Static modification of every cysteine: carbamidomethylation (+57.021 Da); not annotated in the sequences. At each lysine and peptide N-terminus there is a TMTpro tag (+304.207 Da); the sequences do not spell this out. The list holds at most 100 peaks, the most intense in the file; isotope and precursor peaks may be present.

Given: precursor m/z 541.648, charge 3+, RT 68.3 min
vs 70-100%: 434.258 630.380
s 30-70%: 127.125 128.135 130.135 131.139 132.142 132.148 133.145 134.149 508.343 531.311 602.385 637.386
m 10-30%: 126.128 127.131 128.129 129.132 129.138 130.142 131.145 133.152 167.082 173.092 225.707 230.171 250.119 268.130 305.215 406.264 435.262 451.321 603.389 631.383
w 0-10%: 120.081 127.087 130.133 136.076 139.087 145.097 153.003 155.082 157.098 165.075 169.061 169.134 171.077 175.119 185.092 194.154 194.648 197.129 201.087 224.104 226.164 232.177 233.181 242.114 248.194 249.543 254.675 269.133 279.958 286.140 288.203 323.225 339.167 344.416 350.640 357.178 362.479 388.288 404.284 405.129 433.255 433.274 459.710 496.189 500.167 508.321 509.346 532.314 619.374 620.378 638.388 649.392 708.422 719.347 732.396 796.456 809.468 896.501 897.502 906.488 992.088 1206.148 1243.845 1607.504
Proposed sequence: EPVPSTAEGK
Estimated confidence: near certain, 99%
Lower-ranked matches: -
PTMs: only the fixed ones | Elemental formula: C59[13C]14H121N13[15N]4O23 | Theoretical neutral mass: 1621.9172 Da | Matched intensity: 89% | Backbone bonds with an ion: 9 of 9 | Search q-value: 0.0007 | Source protein: Caveolae-associated protein 2 (Cavin2, Q66H98) | Location: 174-183 | Organism: Rattus norvegicus | Precursor neutral mass: 1621.922 Da | Residues whose order the peaks leave open: none
Annotation:
434.258,b_1
630.380,b_3
508.343,y_2
127.125,tag reporter
531.311,b_2
130.135,tag reporter
132.142,tag reporter
602.385,a_3
133.145,tag reporter
128.135,tag reporter
132.148,tag reporter
637.386,y_3
134.149,tag reporter
131.139,tag reporter
127.131,tag reporter
129.138,tag reporter
130.142,tag reporter
131.145,tag reporter
268.130,PST-H2O internal
128.129,tag reporter
133.152,tag reporter
631.383,b_3+i
126.128,tag reporter
129.132,tag reporter
167.082,PS-H2O internal
305.215,intact tag
451.321,y_1
435.262,b_1+i
406.264,a_1
603.389,a_3+i
173.092,TA internal
157.098,PS-CO internal
145.097,TA-CO internal
638.388,y_3+i
509.346,y_2+i
708.422,y_4
185.092,PS internal
155.082,TA-H2O internal
532.314,b_2+i
619.374,y_3-H2O
201.087,AE internal
897.502,b_6-H2O
254.675,y_2(2+)
286.140,PST internal
809.468,y_5
269.133,PST-H2O internal+i
130.133,tag reporter
226.164,y_1(2+)
620.378,y_3-H2O+i
896.501,y_6
796.456,b_5-H2O
169.134,PV-CO internal
357.178,PSTA internal
197.129,PV internal

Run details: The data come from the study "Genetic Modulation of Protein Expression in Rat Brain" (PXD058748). The origin of the sample is Rattus norvegicus. Recorded for this sample: material: whole brain. Protein cleavage by trypsin. Instrument: Orbitrap Fusion, HCD.